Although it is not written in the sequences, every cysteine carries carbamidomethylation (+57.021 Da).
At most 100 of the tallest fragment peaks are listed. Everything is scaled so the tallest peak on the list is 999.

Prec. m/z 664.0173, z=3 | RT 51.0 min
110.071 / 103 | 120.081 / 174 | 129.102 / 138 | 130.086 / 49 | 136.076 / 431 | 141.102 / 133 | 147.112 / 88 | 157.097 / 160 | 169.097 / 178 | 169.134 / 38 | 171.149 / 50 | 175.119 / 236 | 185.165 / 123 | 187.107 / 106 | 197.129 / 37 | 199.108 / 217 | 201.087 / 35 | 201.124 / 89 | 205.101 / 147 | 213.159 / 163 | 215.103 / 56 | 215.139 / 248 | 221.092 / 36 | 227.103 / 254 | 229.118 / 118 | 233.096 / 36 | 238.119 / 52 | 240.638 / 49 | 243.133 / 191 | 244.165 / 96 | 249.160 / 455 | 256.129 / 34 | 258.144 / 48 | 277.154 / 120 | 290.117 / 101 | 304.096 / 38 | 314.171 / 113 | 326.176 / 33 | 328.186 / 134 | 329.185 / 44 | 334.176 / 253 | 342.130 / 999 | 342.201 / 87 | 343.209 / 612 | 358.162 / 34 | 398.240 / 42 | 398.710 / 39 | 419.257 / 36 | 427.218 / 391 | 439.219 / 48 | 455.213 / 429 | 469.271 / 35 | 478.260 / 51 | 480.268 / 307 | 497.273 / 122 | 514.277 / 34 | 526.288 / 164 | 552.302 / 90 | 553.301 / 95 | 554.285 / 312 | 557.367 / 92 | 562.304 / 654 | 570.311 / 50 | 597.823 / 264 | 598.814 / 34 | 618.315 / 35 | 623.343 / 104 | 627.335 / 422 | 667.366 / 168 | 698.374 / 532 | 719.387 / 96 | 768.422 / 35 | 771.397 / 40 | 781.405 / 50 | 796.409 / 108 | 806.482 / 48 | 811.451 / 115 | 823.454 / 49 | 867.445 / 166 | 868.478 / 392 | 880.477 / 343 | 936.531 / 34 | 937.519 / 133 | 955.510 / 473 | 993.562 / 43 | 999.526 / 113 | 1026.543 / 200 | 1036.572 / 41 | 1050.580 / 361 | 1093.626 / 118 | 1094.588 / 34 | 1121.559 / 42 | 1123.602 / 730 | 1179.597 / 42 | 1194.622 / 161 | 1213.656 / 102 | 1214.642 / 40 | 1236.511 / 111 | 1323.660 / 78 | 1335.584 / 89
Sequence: PEDIVLEAPASGLAFHPAR - confident, 99%
Molecular formula: C90H140N24O27 | Calculated monoisotopic mass: 1989.0320 Da | Precursor error: -1.0 ppm | Backbone bonds with an ion: 16 of 18 | Protein: WD repeat-containing protein 55 (WDR55, Q9H6Y2) | Protein's organism: Homo sapiens | Precursor neutral mass: 1989.030 Da
What each peak is: 110.071 = Imm-H; 120.081 = Imm-F; 141.102 = internal-AP-CO; 169.097 = internal-AP; 175.119 = y1; 185.165 = internal-IV-CO; 199.108 = a2; 201.087 = internal-EA; 201.124 = internal-DI-CO; 213.159 = internal-IV; 215.139 = internal-LE-CO; 227.103 = b2; 229.118 = internal-DI; 238.119 = internal-PAS-H2O; 240.638 = y4++; 243.133 = internal-LE; 256.129 = internal-PAS; 258.144 = internal-SGL; 314.171 = y5++; 328.186 = internal-DIV; 342.130 = b3; 342.201 = internal-VLE; 343.209 = y3; 358.162 = internal-EDI; 427.218 = a4; 455.213 = b4; 478.260 = y9++; 480.268 = y4; 497.273 = internal-PASGLA; 526.288 = a5; 553.301 = y11-H2O++; 554.285 = b5; 562.304 = y11++; 597.823 = y12++; 627.335 = y5; 667.366 = b6; 698.374 = y6; 768.422 = y15++; 796.409 = b7; 811.451 = y7; 867.445 = b8; 868.478 = y8; 955.510 = y9; 1026.543 = y10; 1123.602 = y11; 1179.597 = b12

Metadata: The sample is from Homo sapiens. These are HCD spectra.